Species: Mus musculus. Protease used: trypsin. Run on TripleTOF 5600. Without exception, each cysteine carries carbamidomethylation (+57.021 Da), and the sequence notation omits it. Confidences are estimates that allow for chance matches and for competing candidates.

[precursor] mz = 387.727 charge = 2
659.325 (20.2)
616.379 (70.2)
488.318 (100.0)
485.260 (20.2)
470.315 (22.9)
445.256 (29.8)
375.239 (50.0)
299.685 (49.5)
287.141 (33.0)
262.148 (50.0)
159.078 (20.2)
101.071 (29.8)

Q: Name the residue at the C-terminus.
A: Arginine, R.

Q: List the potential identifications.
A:
1. SAQLLSR (confidence 0.99)

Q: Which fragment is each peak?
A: 262.148 is y2 | 375.239 is y3 | 488.318 is y4 | 616.379 is y5 | 159.078 is b2 | 287.141 is b3 | 470.315 is y4-H2O | 299.685 is y5-H2O++ | 101.071 is imm Q